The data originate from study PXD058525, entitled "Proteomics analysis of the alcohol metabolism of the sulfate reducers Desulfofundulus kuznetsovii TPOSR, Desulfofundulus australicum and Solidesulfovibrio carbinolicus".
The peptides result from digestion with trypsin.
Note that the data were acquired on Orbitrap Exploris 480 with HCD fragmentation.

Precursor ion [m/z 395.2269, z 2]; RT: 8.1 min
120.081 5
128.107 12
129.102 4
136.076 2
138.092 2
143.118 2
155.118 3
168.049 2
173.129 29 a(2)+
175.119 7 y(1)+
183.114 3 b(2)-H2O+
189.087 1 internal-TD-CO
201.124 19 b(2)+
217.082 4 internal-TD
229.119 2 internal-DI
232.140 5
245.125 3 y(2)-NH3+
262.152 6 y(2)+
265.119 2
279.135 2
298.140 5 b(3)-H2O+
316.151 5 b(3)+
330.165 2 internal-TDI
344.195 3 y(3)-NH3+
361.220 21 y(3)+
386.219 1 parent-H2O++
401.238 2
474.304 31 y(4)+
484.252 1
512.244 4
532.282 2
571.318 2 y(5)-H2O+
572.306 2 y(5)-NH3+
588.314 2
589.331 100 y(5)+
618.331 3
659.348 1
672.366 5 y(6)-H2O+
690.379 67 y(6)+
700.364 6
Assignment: VTDIVSR
Confidence: almost certain
Alternative assignments: none
PTMs: none | Calculated monoisotopic mass: 788.4392 Da | Error: +0.0 ppm | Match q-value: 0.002 | Measured neutral mass: 788.439 Da | Residues the ladder does not order: none